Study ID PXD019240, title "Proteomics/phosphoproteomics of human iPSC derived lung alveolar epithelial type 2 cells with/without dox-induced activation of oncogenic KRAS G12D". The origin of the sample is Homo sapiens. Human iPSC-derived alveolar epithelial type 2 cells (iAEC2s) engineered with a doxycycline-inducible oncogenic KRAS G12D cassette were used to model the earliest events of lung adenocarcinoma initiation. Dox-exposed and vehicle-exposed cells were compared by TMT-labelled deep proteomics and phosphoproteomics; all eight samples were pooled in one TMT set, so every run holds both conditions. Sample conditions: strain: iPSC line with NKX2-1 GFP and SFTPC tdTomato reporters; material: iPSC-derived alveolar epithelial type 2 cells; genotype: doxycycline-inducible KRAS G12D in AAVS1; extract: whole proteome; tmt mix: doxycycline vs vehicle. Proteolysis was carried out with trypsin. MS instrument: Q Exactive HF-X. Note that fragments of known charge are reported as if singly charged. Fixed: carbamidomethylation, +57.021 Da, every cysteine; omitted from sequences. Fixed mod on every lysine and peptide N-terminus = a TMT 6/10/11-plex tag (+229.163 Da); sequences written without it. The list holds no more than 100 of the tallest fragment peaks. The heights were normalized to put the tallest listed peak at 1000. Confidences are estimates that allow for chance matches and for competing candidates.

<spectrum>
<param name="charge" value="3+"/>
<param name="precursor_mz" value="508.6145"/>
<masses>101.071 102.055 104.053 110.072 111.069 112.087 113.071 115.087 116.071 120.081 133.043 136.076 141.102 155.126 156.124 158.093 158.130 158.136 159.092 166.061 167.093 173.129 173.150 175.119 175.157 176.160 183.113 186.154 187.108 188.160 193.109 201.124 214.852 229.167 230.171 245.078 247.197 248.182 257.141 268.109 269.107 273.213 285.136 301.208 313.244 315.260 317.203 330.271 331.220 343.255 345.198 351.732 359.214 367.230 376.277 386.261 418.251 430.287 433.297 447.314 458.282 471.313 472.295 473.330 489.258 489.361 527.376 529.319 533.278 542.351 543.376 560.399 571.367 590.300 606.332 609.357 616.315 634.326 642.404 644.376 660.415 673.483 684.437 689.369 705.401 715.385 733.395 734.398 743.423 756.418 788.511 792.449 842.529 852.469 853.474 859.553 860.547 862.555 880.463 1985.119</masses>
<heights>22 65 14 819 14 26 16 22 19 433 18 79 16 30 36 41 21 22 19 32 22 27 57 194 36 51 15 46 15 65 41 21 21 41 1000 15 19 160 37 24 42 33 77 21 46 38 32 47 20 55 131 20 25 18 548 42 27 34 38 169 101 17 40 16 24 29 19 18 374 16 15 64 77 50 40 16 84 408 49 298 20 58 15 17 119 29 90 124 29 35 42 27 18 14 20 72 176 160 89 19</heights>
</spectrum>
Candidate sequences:
1. STDTVFHMK (99%)
Mods: only the fixed ones | Chemical formula: C62[13C]8H112N14[15N]2O19S | Calculated monoisotopic mass: 1522.8219 Da | Precursor mass error: -0.2 ppm | Explained intensity: 58% | Cleavages seen: 7 of 8 | From protein: Ubiquitin domain-containing protein 2 (UBTD2, Q8WUN7) | Protein's organism: Homo sapiens
Annotation:
Imm-M: 104.053
Imm-H: 110.072
Imm-F: 120.081
int TV-CO: 173.129
int TV-H2O: 183.113
int TV: 201.124
whole tag: 230.171
int FH-CO: 257.141
int HM: 269.107
int FH: 285.136
b_1: 317.203
y_1: 376.277
b_2: 418.251
b_3: 533.278
a_4: 606.332
b_4-H2O: 616.315
b_4: 634.326
y_3: 644.376
a_5: 705.401
b_5-H2O: 715.385
b_5: 733.395
a_6: 852.469
b_6: 880.463